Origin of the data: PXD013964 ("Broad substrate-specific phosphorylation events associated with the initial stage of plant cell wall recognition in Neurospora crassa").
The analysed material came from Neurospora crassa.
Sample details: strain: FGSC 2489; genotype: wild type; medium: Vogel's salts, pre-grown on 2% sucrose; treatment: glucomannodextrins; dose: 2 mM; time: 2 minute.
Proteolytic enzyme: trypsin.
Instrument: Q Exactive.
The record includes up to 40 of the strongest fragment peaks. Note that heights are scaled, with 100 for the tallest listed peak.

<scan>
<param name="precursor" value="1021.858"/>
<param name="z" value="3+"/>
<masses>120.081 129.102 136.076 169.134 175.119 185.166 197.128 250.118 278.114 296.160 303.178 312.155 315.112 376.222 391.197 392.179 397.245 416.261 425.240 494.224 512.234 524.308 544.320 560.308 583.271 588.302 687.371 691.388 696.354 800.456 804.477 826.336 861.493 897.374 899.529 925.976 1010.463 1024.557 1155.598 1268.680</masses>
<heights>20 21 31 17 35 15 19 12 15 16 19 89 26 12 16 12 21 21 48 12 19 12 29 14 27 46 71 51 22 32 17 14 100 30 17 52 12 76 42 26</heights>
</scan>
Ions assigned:
175.119 y1+
303.178 y2+
416.261 y3+
544.320 y4+
691.388 y5+
804.477 y6+
861.493 y7+
1024.557 y8+
1155.598 y9+
1268.680 y10+
925.976 y16++
524.308 b5+
800.456 b7+
899.529 b8+
185.166 a2+
169.134 internal VP-CO
197.128 internal VP
296.160 internal PPT
312.155 internal PVD
315.112 internal PGC[+57.0215]
376.222 internal IYV
392.179 internal DIY
425.240 internal PVDI
512.234 internal PPTSE
583.271 internal PPTSEA
588.302 internal PVDIY
687.371 internal PVDIYV
120.081 imm(F)
136.076 imm(Y)
Candidate: IVPVDIYVPGC[+57.0215]PPTSEALMYGIFQLQR
Estimated confidence: 0.98
Modifications: carbamidomethylation on C11
Bond coverage: 14 of 26
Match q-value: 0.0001
Source protein: NADH-ubiquinone oxidoreductase 19.3 kDa subunit, mitochondrial (G17A4.170, O47950)
Location: 186-212
Organism: Neurospora crassa
Observed mass: 3062.552 Da